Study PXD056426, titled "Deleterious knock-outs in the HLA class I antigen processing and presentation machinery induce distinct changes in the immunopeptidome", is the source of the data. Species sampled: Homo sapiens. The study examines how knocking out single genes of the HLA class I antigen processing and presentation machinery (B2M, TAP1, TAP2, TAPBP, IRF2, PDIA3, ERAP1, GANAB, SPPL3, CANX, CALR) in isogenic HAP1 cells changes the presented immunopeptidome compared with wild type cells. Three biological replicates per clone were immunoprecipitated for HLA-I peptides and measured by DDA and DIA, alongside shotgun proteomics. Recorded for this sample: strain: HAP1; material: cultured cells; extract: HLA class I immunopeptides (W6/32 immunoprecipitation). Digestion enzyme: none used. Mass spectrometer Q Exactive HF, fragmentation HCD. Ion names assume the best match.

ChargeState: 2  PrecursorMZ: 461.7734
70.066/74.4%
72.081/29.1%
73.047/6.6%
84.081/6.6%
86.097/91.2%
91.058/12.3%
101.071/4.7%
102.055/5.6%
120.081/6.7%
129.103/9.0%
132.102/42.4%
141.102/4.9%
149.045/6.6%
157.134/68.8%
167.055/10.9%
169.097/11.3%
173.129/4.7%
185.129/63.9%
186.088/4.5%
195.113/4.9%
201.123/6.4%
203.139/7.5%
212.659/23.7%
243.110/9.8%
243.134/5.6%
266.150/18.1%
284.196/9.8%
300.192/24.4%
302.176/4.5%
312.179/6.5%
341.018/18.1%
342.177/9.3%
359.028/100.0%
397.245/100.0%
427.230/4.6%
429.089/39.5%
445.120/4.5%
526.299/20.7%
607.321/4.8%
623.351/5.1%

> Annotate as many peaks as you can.
y1 = 132.102; y2 = 203.139; y3 = 300.192; y4 = 397.245; b2 = 185.129; b3 = 284.196; b6 = 526.299; b7 = 623.351; a2 = 157.134; int PA-CO = 141.102; int PA = 169.097; int GQ = 186.088; int PP = 195.113; int GGQ = 243.110; int PPA = 266.150; int VGGQ = 342.177; immonium P = 70.066; immonium V = 72.081; immonium L/I = 86.097; immonium Q = 101.071

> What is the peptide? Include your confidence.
{"ALVGGQPPAL": "99%"}

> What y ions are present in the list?
y1, y2, y3 and y4.

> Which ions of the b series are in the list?
b2, b3, b6 and b7.

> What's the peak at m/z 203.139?
Ion y2 is the peak at m/z 203.139: the last 2 residues (AL), charge 1+.